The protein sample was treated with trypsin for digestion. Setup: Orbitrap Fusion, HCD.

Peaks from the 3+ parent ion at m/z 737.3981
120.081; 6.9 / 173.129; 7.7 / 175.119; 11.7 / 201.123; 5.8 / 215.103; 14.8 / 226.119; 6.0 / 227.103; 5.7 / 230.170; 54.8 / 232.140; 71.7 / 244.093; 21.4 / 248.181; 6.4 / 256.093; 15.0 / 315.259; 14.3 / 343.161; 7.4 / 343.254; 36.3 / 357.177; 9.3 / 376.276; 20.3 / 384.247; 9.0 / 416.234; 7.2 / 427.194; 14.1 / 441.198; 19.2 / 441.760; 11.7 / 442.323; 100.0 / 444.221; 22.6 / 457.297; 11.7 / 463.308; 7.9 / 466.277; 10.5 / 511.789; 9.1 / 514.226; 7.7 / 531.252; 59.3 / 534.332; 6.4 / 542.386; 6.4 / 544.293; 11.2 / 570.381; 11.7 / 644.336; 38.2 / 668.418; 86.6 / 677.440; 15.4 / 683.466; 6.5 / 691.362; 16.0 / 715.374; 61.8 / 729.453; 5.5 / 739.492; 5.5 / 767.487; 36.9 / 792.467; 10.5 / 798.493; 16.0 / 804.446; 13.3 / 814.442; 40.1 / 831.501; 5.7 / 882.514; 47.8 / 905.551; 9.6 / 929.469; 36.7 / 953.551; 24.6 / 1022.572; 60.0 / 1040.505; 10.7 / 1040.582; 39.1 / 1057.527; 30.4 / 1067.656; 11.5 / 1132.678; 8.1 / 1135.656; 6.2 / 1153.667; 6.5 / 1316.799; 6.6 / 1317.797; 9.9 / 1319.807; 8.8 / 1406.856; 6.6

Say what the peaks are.
175.119 -> y1+ +R, 232.140 -> y2+ +G, 444.221 -> y4+ +PD, 531.252 -> y5+ +S, 644.336 -> y6+ +I, 715.374 -> y7+ +A, 814.442 -> y8+ +V, 929.469 -> y9+ +D, 1057.527 -> y10+ +Q, 343.254 -> b1+ +(tmt)-I, 442.323 -> b2+ +V, 668.418 -> b4+ +PE, 767.487 -> b5+ +V, 882.514 -> b6+ +D, 953.551 -> b7+ +A, 1040.582 -> b8+ +S, 1153.667 -> b9+ +I, 427.194 -> y4-NH3+, 514.226 -> y5-NH3+, 1040.505 -> y10-NH3+, 1022.572 -> b8-H2O+, 1135.656 -> b9-H2O+, 315.259 -> a1+, 739.492 -> a5+, 173.129 -> internal SI-CO, 201.123 -> internal SI, 215.103 -> internal VD, 227.103 -> internal PE, 244.093 -> internal QD, 343.161 -> internal QDV, 357.177 -> internal IQD, 441.198 -> internal PEVD, 230.170 -> cleaved tag

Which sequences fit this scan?
1. (tmt)-IVPEVDASIQDVAISPDGR (high, 99%)
Another precursor seems to contribute: (tmt)-LNIIDTLSK(tmt)/2 at m/z 737.97, with 376.276 -> y1+, 457.297 -> b2+, 463.308 -> y2+, 570.381 -> b3+, 677.440 -> y4+, 683.466 -> b4+, 792.467 -> y5+, 798.493 -> b5+, 905.551 -> y6+, 1132.678 -> y8+